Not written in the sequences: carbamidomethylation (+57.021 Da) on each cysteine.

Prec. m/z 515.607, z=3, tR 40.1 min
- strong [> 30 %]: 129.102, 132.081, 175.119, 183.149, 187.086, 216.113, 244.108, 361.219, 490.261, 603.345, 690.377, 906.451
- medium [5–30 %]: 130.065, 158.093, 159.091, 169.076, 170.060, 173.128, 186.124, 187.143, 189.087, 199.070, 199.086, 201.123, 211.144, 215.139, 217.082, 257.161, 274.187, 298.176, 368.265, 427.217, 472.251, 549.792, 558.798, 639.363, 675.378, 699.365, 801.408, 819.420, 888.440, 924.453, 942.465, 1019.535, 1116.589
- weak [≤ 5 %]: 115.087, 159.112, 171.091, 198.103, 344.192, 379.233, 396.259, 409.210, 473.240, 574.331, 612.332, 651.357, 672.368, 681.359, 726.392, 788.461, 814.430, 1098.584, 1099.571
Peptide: GWGKPISESLESVR (very high)
Mods: none
Elemental formula: C68H109N19O22
Theoretical neutral mass: 1543.7995 Da
Share of listed intensity explained: 76%
Protein: Sperm acrosome membrane-associated protein 1 (SPACA1, Q9HBV2)
Precursor neutral mass: 1543.799 Da
Order not fixed by the main ion series: G1-W2, G3-K4
Identified fragments:
y1	175.119
y2	274.187
y3	361.219
y4	490.261
y5	603.345
y6	690.377
y7	819.420
y8	906.451
y9	1019.535
y10	1116.589
y10^2	558.798
y12^2	651.357
b2	244.108
b6	639.363
b7	726.392
b9	942.465
y1-NH3	158.093
y2-NH3	257.161
y3-NH3	344.192
y4-H2O	472.251
y6-H2O	672.368
y7-H2O	801.408
y8-H2O	888.440
y10-H2O	1098.584
y10-NH3	1099.571
y10-H2O^2	549.792
b9-H2O	924.453
a2	216.113
internal IS-CO	173.128
internal PI-CO	183.149
internal GK	186.124
internal SE-CO	189.087
internal SE-H2O	199.070
internal IS	201.123
internal PI	211.144
internal SE	217.082
internal PIS	298.176
internal GKPI	396.259
internal PISE	427.217
imm. W	159.091

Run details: The analysed material came from Homo sapiens. Precursor fragmentation: HCD.